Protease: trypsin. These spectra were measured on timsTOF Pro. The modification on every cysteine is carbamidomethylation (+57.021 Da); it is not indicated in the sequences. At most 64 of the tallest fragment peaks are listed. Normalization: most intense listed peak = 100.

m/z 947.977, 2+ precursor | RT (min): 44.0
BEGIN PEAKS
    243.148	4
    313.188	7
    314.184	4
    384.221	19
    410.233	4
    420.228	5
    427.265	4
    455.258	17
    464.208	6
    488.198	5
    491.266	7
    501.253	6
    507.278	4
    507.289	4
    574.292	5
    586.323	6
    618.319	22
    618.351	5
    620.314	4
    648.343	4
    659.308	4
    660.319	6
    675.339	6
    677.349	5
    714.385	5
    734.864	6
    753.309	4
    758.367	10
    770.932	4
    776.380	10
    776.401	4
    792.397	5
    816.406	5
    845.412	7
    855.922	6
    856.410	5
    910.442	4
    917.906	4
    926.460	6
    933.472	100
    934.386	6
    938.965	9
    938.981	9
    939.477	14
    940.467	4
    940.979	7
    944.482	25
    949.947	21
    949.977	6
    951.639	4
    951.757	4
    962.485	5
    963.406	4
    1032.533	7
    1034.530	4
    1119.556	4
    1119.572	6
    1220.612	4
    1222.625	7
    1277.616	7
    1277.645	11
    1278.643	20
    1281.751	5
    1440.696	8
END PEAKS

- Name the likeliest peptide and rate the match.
  ALQAAYGTSVPSMTSAALR [almost certain]

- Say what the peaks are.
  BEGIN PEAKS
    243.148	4 [?]
    313.188	7 [b3]
    314.184	4 [?]
    384.221	19 [b4]
    410.233	4 [?]
    420.228	5 [?]
    427.265	4 [a5]
    455.258	17 [b5]
    464.208	6 [?]
    488.198	5 [?]
    491.266	7 [?]
    501.253	6 [?]
    507.278	4 [?]
    507.289	4 [?]
    574.292	5 [?]
    586.323	6 [?]
    618.319	22 [b6]
    618.351	5 [y6]
    620.314	4 [?]
    648.343	4 [?]
    659.308	4 [?]
    660.319	6 [?]
    675.339	6 [b7]
    677.349	5 [?]
    714.385	5 [?]
    734.864	6 [?]
    753.309	4 [?]
    758.367	10 [b8-H2O]
    770.932	4 [?]
    776.380	10 [b8]
    776.401	4 [?]
    792.397	5 [?]
    816.406	5 [?]
    845.412	7 [b9-H2O]
    855.922	6 [y17++]
    856.410	5 [?]
    910.442	4 [?]
    917.906	4 [?]
    926.460	6 [?]
    933.472	100 [y9]
    934.386	6 [?]
    938.965	9 [?]
    938.981	9 [parent-H2O++]
    939.477	14 [parent-NH3++]
    940.467	4 [?]
    940.979	7 [?]
    944.482	25 [b10-H2O]
    949.947	21 [?]
    949.977	6 [?]
    951.639	4 [?]
    951.757	4 [?]
    962.485	5 [b10]
    963.406	4 [?]
    1032.533	7 [y10]
    1034.530	4 [?]
    1119.556	4 [?]
    1119.572	6 [y11]
    1220.612	4 [y12]
    1222.625	7 [?]
    1277.616	7 [b13]
    1277.645	11 [y13]
    1278.643	20 [?]
    1281.751	5 [?]
    1440.696	8 [y14]
END PEAKS

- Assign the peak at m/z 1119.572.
  That peak, m/z 1119.572, is y11: the last 11 residues (SVPSMTSAALR), charge 1+.

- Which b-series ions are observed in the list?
  b3, b4, b5, b6, b7, b8, b10 and b13.

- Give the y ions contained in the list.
  y6, y9, y10, y11, y12, y13, y14 and y17.